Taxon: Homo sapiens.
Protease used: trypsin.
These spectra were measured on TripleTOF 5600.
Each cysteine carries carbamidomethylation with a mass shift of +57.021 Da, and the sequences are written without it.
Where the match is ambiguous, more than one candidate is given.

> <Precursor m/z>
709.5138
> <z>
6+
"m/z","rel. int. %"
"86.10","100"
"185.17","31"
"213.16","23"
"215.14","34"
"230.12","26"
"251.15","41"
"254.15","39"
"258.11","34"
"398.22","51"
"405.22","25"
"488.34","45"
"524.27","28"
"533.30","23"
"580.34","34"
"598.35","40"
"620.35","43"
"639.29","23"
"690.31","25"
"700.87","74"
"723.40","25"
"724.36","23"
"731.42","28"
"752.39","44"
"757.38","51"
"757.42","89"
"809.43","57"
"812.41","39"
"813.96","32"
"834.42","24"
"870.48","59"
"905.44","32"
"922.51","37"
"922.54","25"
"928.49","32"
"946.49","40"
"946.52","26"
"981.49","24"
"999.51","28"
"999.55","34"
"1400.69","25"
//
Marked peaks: y(5) at 533.30 | y(7) at 757.38 | y(8) at 870.48 | y(9) at 999.51 | y(13) at 1400.69 | y(13) 2+ at 700.87 | y(14) 2+ at 757.42 | y(15) 2+ at 813.96 | y(17) 2+ at 928.49 | b(2) at 251.15 | b(3) at 398.22 | b(7) at 809.43 | b(7) 2+ at 405.22 | b(8) at 922.51 | int AAD at 258.11 | imm(L/I) at 86.10
ID: IHFISPNIYCCGAGTAADTDMTTQLISSNLELHSLSTGR
Probability: 0.90
Formula: C180H287N51O62S3
Intensity explained: 50%
Bonds covered: 12 of 38
Protein's organism: Homo sapiens
Neutral mass: 4251.039 Da
Residues the ladder does not order: I1-H2, I4-N7, Y9-T22, T23-Q24, S27-L30, H33-S34, L35-R39